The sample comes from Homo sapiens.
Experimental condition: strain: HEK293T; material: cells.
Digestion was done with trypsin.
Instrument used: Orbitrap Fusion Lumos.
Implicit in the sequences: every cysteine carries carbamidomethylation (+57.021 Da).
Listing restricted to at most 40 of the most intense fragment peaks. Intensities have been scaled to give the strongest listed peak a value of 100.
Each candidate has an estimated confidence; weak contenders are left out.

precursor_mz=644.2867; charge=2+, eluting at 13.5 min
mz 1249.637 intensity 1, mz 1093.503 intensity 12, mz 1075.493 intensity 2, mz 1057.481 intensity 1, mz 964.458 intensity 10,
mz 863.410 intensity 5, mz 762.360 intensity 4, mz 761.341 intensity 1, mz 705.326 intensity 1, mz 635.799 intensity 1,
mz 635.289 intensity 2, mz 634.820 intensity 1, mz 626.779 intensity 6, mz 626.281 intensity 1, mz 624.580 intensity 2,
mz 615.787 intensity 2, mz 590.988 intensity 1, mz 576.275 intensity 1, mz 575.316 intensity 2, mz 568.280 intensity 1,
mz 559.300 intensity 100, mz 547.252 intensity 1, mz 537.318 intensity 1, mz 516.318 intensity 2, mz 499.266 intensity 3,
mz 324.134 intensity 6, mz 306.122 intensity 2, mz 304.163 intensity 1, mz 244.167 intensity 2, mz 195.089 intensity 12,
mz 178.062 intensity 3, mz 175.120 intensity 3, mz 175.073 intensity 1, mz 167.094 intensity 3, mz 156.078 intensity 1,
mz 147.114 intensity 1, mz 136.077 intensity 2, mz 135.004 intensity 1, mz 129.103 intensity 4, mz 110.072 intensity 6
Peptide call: GHETTGHTYER
Confidence in the match: 99%
Modified residues: none | Molecular formula: C53H78N18O20 | Theoretical neutral mass: 1286.5640 Da | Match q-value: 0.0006 | Protein's organism: Homo sapiens | Neutral mass: 1286.559 Da | Stretches of unproven order: G6-H7, T8-Y9
Peak identities: 110.072: imm(H) | 136.077: imm(Y) | 167.094: a2+ | 175.120: y1+ | 195.089: b2+ | 304.163: y2+ | 306.122: b3-H2O+ | 324.134: b3+ | 547.252: y9++ | 568.280: y4+ | 615.787: y10++ | 635.289: prec-H2O++ | 762.360: y6+ | 863.410: y7+ | 964.458: y8+ | 1075.493: y9-H2O+ | 1093.503: y9+